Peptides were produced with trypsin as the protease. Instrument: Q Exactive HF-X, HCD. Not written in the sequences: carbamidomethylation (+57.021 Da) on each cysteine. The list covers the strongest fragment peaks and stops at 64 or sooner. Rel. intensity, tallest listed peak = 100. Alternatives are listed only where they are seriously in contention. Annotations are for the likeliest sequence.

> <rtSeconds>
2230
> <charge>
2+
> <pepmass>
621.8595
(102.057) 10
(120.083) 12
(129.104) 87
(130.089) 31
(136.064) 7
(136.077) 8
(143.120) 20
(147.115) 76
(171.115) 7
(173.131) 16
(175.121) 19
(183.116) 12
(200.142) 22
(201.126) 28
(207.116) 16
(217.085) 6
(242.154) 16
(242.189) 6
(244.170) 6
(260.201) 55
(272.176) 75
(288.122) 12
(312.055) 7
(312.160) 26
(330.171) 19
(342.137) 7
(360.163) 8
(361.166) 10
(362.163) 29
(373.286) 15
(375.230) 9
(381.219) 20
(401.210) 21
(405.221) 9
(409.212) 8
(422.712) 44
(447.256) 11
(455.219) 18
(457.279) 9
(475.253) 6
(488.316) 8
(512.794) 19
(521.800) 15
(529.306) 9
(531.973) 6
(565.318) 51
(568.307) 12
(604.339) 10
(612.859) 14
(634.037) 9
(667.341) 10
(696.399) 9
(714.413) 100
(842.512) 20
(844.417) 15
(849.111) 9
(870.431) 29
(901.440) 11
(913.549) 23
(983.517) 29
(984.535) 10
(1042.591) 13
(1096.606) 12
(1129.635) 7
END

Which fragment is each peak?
{"y6": 714.41, "y1-H2O": 129.10, "y1": 147.12, "y2": 260.20, "y10++": 565.32, "y1-NH3": 130.09, "b9": 983.52, "b8": 870.43, "b2": 201.13, "b3-H2O": 312.16, "y8": 913.55, "internal AK": 200.14, "b4": 401.21, "y7": 842.51, "y9-H2O++": 512.79, "b3": 330.17, "internal PEDI": 455.22, "a2": 173.13, "y3": 373.29, "y9++": 521.80, "prec-H2O++": 612.86, "y9": 1042.59, "internal SEA": 288.12, "b2-H2O": 183.12, "internal PEDII": 568.31, "b10": 1096.61, "imm(E)": 102.06, "y8++": 457.28, "y6-H2O": 696.40, "b5": 529.31, "y4": 488.32, "internal PED": 342.14, "y10": 1129.64, "y2-H2O": 242.19, "internal SE": 217.09}

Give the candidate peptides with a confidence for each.
1) LSEAKPEDIIK (0.99)